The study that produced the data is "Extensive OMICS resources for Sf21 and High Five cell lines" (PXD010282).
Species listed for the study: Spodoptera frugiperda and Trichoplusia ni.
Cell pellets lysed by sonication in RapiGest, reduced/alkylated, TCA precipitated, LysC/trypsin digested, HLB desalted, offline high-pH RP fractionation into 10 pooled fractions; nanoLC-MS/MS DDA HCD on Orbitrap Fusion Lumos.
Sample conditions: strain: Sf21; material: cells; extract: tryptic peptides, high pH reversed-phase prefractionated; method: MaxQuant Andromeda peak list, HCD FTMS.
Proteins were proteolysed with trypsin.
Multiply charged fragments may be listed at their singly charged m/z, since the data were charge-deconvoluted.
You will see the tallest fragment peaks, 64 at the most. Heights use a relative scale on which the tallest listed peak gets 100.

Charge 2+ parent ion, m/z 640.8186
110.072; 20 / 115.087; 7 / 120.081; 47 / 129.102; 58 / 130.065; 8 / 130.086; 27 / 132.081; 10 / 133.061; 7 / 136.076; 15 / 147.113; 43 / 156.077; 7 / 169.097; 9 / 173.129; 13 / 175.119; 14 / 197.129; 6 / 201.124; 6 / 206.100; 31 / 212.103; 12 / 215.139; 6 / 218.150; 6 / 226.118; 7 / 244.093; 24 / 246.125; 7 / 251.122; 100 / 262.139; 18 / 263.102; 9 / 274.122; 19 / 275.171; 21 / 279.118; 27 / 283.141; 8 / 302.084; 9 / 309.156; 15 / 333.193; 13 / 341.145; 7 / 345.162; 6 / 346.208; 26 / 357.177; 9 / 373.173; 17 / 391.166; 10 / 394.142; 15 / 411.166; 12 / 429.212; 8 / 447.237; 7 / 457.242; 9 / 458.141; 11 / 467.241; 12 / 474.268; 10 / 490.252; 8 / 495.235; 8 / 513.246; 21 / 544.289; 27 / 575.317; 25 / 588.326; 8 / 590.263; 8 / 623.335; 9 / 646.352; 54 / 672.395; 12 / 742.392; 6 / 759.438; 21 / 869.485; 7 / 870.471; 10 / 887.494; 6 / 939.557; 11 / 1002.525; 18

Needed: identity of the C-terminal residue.
That is lysine (K).

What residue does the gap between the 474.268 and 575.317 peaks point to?
A difference of 101.049 is observed; it matches threonine (T), residue mass 101.048.

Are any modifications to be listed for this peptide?
No modifications to list.

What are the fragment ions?
imm. F	120.081
y1-H2O	129.102
y1-NH3	130.086
y1	147.113
y2-NH3	201.124
y2	218.150
internal-DQ	244.093
a2	251.122
internal-FD	263.102
y3	275.171
b2	279.118
y4	346.208
internal-DQI	357.177
b3	394.142
y5-NH3	457.242
y5	474.268
y6	575.317
y7	646.352
y8	759.438
y9-H2O	869.485
y9-NH3	870.471
y9	887.494
y10	1002.525

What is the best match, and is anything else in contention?
1. MFDQIATQAGAK (confidence 99%)

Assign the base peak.
m/z 251.122 is assigned as a2, that is, the first 2 residues (MF), charge 1+, minus CO.

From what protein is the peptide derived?
UDP-glucose:glycoprotein glucosyltransferase (LOC118262403, A0A9R0CUB4, Spodoptera frugiperda), residues 124 to 135; number of other genes with the same peptide: 1.

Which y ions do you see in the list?
y1, y2, y3, y4, y5, y6, y7, y8, y9 and y10.

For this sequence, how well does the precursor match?
With a calculated m/z of 640.8188, the error comes to -0.3 ppm.